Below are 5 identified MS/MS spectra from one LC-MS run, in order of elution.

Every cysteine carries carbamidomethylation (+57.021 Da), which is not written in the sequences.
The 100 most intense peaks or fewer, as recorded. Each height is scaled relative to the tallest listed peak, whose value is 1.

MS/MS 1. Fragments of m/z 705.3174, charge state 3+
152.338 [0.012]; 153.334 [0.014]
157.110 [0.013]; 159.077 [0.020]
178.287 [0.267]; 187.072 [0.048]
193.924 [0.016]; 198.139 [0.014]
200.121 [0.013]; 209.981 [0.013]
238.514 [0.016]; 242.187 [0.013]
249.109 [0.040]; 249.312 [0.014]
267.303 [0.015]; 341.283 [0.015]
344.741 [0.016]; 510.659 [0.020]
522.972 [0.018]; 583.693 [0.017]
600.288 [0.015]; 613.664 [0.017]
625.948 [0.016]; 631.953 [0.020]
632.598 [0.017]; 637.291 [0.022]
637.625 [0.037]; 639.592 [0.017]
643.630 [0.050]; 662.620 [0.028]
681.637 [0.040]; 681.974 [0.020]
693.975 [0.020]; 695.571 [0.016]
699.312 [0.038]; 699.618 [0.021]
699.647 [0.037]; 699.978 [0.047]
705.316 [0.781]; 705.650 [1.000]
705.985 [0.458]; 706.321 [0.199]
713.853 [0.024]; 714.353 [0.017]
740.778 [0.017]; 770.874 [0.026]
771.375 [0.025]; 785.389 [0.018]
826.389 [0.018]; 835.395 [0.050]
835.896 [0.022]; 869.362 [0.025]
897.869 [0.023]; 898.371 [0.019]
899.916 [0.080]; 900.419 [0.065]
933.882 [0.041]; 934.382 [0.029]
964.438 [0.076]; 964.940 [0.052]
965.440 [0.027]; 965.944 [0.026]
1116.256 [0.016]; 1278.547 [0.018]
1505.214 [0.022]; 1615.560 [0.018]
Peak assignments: 600.288 y9²⁺, 713.853 y11²⁺ +NL, 770.874 y12²⁺ +N, 835.395 y13²⁺ +E, 899.916 y14²⁺ +E, 964.438 y15²⁺ +E, 681.637 y16³⁺ +D, 187.072 b2 +AD, 826.389 y13-H2O²⁺, 159.077 a2, 699.312 parent-H2O³⁺, 705.316 parent³⁺, 681.974 y16³⁺ M+1, 699.647 parent-H2O³⁺ M+1, 699.978 parent-H2O³⁺ M+2, 705.650 parent³⁺ M+1, 705.985 parent³⁺ M+2, 706.321 parent³⁺ M+3, 714.353 y11²⁺ M+1, 771.375 y12²⁺ M+1, 835.896 y13²⁺ M+1, 900.419 y14²⁺ M+1, 964.940 y15²⁺ M+1, 965.440 y15²⁺ M+2, 965.944 y15²⁺ M+3
Leading candidate: ADEEENNLHEEKDEERK [90%]
Formula: C84H132N26O38
Error: +5.1 ppm
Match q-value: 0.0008
Observed mass: 2112.930 Da
Order taken from the database: N7-L8, H9-K17

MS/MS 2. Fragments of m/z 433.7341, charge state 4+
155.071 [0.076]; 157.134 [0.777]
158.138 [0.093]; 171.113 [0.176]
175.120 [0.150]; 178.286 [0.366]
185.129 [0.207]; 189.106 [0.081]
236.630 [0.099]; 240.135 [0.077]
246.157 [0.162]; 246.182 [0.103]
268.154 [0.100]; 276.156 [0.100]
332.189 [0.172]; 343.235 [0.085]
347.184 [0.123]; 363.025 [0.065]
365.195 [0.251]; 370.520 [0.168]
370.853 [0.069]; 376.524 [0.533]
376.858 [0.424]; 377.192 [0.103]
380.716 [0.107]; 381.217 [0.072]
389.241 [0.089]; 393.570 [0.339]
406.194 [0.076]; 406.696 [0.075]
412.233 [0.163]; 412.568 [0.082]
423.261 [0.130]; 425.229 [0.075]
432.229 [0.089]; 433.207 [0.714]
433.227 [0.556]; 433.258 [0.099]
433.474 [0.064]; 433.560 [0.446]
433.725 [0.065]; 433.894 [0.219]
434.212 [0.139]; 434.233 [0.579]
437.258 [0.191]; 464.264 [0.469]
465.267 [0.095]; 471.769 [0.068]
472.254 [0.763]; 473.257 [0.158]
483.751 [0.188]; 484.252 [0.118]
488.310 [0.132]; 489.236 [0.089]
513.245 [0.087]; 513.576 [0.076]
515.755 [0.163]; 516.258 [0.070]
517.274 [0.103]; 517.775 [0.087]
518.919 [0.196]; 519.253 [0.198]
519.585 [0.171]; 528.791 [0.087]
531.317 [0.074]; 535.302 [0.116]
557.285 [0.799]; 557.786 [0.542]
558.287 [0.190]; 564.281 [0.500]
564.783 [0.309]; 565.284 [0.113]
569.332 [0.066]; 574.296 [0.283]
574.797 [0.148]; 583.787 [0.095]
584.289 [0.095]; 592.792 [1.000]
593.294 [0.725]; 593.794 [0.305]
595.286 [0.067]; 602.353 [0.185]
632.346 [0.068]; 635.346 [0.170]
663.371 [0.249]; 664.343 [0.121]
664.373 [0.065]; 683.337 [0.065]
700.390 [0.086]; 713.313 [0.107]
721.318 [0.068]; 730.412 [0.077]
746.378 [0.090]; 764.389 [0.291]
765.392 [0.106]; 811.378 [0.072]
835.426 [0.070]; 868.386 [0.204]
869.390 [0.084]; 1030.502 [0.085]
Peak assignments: 175.120 y1 +R, 246.157 y2 +A, 472.254 y4 +PE, 236.630 y4²⁺, 663.371 b5, 332.189 b5²⁺, 380.716 b6²⁺ +P, 437.258 b7²⁺ +L, 517.274 b8²⁺ +C, 574.296 b9²⁺ +N, 276.156 b2-H2O, 389.241 b3-H2O, 381.217 b6²⁺ M+1, 473.257 y4 M+1, 517.775 b8²⁺ M+1, 574.797 b9²⁺ M+1, 664.373 b5 M+1
Leading candidate: RHLQQPLCNIPEAR [99%]
Formula: C73H122N26O21S
Error: +4.3 ppm
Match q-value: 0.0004
Observed mass: 1730.907 Da
Order taken from the database: R1-Q5, P11-E12

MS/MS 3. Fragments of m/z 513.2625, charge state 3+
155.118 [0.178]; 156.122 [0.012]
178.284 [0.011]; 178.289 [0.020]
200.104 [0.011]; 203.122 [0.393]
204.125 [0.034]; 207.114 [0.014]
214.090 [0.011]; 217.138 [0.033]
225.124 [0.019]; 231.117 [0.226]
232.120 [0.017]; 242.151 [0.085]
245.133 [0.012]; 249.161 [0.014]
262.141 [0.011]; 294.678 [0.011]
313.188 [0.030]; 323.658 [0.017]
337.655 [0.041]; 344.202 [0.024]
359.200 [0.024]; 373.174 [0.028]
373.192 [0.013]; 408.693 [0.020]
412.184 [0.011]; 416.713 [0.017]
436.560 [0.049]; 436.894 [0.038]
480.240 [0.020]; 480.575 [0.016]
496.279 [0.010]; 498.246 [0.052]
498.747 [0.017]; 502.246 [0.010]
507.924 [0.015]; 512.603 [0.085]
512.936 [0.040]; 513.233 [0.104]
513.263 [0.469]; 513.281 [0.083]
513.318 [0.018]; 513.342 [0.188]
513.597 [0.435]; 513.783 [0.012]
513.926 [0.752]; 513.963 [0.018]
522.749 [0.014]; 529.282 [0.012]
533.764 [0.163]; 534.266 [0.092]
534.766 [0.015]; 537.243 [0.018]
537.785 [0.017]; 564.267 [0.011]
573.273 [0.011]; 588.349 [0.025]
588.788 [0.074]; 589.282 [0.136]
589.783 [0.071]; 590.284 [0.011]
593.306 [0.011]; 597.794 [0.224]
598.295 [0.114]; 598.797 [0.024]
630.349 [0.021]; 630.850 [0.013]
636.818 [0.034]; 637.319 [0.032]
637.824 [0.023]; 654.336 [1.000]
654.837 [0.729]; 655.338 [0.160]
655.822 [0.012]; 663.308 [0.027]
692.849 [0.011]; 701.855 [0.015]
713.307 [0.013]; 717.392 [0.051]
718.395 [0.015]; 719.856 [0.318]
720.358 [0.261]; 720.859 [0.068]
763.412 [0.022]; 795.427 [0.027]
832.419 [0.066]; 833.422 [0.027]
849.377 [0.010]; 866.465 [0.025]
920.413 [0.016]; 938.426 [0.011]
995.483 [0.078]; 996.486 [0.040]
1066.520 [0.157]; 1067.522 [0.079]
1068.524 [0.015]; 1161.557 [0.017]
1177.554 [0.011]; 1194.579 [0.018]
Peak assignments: 262.141 y2 +DK, 588.349 y5 +GRL, 294.678 y5²⁺, 717.392 y6 +E, 359.200 y6²⁺, 832.419 y7 +D, 416.713 y7²⁺, 995.483 y8 +Y, 498.246 y8²⁺, 1066.520 y9 +A, 533.764 y9²⁺, 1194.579 y10 +Q, 597.794 y10²⁺, 654.336 y11²⁺ +L, 436.560 y11³⁺, 719.856 y12²⁺ +M, 480.240 y12³⁺, 231.117 b2 +VM, 344.202 b3 +L, 513.318 y4-H2O, 1177.554 y10-NH3, 588.788 y10-H2O²⁺, 589.282 y10-NH3²⁺, 573.273 b10-H2O²⁺, 203.122 a2, 513.263 parent³⁺, 200.104 int QA, 217.138 int ML-CO, 242.151 int LQ, 245.133 int ML, 313.188 int LQA, 373.192 int MLQ, 204.125 a2 M+1, 232.120 b2 M+1, 436.894 y11³⁺ M+1, 480.575 y12³⁺ M+1, 498.747 y8²⁺ M+1, 534.266 y9²⁺ M+1, 534.766 y9²⁺ M+2, 589.783 y10-NH3²⁺ M+1, 590.284 y10-NH3²⁺ M+2, 598.295 y10²⁺ M+1, 598.797 y10²⁺ M+2, 654.837 y11²⁺ M+1, 655.338 y11²⁺ M+2, 718.395 y6 M+1, 720.358 y12²⁺ M+1, 720.859 y12²⁺ M+2, 833.422 y7 M+1, 996.486 y8 M+1, 1067.522 y9 M+1, 1068.524 y9 M+2
Leading candidate: VMLQAYDEGRLDK [99%]
Formula: C66H108N18O22S
Error: +3.3 ppm
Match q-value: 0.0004
Observed mass: 1536.766 Da
Order taken from the database: G9-L11, D12-K13
Likely co-fragmented peptide: HQAEAHAAIDTFTK, charge 3, m/z 513.93; its peaks: 496.279 y4, 537.243 b5, 795.427 y7, 866.465 y8

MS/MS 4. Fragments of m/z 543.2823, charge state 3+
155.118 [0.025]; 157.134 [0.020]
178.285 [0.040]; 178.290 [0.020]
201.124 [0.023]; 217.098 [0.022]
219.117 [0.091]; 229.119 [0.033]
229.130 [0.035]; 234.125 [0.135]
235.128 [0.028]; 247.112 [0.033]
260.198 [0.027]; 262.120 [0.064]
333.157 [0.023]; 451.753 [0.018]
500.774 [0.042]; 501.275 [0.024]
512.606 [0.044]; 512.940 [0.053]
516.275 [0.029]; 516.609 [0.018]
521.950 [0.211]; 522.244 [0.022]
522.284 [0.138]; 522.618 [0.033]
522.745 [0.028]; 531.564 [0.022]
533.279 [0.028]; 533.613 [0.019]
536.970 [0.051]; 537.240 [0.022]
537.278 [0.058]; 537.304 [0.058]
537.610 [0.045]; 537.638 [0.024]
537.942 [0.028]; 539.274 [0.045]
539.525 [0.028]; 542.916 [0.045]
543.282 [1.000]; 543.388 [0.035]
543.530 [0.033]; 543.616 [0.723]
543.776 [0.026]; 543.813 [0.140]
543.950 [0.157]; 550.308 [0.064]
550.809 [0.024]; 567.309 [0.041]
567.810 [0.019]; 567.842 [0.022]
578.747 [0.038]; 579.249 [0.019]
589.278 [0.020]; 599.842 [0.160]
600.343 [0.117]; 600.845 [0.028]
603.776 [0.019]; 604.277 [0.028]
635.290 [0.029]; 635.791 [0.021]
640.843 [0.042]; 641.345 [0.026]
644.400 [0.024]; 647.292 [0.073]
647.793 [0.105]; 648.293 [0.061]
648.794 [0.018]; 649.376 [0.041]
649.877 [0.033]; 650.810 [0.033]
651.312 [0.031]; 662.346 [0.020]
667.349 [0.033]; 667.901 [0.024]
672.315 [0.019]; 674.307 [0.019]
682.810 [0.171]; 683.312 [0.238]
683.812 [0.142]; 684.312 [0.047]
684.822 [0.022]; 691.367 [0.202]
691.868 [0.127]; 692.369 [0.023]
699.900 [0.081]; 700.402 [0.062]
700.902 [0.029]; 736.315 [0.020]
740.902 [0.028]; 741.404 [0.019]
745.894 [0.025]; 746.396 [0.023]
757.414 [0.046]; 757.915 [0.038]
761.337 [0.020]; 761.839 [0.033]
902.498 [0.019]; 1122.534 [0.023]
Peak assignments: 260.198 y2 +IK, 644.400 y6, 567.309 y10²⁺, 640.843 y11²⁺ +F, 691.367 y12²⁺ +T, 740.902 y13²⁺ +V, 247.112 b2 +M(+15.99)V, 578.747 b10²⁺, 635.290 b11²⁺ +I, 219.117 a2, 521.950 parent-CH4SO³⁺, 537.278 parent-H2O³⁺, 543.282 parent³⁺, 522.284 parent-CH4SO³⁺ M+1, 522.618 parent-CH4SO³⁺ M+2, 537.610 parent-H2O³⁺ M+1, 537.942 parent-H2O³⁺ M+2, 543.616 parent³⁺ M+1, 543.950 parent³⁺ M+2, 567.810 y10²⁺ M+1, 579.249 b10²⁺ M+1, 635.791 b11²⁺ M+1, 641.345 y11²⁺ M+1, 691.868 y12²⁺ M+1, 692.369 y12²⁺ M+2, 741.404 y13²⁺ M+1
Leading candidate: M(+15.99)VTFHTNHGDIVIK [99%]
Formula: C72H114N20O21S
Error: +3.8 ppm
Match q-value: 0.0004
Observed mass: 1626.825 Da
Order taken from the database: H5-H8, G9-D10, I13-K14

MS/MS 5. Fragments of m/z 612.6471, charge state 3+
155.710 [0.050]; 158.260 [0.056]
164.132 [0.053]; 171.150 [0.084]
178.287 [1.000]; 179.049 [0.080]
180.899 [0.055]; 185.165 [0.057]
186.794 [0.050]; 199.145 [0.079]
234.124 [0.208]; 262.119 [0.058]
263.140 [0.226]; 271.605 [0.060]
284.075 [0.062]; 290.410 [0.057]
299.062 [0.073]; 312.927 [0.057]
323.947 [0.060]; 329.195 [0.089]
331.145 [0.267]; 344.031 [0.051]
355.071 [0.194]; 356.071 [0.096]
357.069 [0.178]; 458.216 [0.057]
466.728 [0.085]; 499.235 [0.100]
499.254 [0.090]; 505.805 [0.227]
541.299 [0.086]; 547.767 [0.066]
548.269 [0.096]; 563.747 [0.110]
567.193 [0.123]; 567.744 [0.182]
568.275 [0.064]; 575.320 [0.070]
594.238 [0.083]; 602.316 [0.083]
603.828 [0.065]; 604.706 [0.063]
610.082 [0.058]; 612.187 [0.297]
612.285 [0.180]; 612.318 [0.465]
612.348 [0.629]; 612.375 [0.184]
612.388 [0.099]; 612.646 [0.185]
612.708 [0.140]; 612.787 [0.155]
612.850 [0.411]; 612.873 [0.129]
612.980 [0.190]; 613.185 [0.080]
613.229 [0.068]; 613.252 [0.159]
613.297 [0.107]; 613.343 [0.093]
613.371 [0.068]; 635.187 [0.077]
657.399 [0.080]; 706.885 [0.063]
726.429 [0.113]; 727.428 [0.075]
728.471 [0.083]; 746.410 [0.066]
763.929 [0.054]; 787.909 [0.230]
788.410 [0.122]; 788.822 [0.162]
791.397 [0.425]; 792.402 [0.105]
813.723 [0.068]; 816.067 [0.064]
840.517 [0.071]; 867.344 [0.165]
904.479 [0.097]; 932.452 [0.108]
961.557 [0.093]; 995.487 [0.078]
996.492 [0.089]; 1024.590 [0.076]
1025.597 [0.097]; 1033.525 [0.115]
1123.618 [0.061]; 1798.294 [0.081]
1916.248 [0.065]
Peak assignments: 575.320 y4, 791.397 y6 +TD, 904.479 y7 +I, 1033.525 y8 +E, 787.909 y13²⁺, 262.119 b2 +NF, 932.452 b8, 466.728 b8²⁺, 458.216 b8-NH3²⁺, 234.124 a2, 612.646 parent³⁺, 788.410 y13²⁺ M+1, 792.402 y6 M+1
Leading candidate: NFDKGLQEITDWIEK [90%]
Formula: C83H126N20O27
Error: +5.1 ppm
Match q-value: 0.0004
Observed mass: 1834.919 Da
Order taken from the database: N1-F2, D3-Q7, T10-D11, W12-K15

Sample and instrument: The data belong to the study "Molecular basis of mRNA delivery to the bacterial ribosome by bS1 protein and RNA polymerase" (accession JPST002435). The sample material stems from Escherichia coli. Whole-cell cross-linking of E. coli, RpoB pull-down, digestion, peptide size-exclusion chromatography fractionation; LC-MS/MS on Orbitrap Fusion Lumos. Sample details: fraction: peptide SEC fraction 11. Proteins were cut into peptides with trypsin. Fragment spectra were generated by HCD and measured on Orbitrap Fusion Lumos.